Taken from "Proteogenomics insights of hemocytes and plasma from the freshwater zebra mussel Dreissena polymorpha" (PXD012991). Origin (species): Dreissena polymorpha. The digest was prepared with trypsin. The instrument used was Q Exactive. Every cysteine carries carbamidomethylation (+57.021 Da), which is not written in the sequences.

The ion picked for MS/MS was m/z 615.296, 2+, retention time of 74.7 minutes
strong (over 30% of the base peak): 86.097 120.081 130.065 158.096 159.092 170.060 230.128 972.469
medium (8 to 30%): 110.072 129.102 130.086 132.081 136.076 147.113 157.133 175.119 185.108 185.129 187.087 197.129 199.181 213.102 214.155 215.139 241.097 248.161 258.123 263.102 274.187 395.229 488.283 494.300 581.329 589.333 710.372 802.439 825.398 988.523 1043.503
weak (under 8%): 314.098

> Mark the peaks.
147.113 (y1+) | 248.161 (y2+) | 395.229 (y3+) | 494.300 (y4+) | 581.329 (y5+) | 710.372 (y6+) | 825.398 (y7+) | 972.469 (y8+) | 1043.503 (y9+) | 258.123 (b2+) | 129.102 (y1-H2O+) | 130.086 (y1-NH3+) | 230.128 (a2+) | 263.102 (internal-FD) | 120.081 (imm F) | 159.092 (imm W)

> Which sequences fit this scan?
WAFDESVFTK (99%)

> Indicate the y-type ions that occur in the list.
y1, y2, y3, y4, y5, y6, y7, y8 and y9.

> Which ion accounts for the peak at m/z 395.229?
Ion y3+ is the peak at m/z 395.229: the last 3 residues (FTK), charge 1+.

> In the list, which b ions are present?
b2.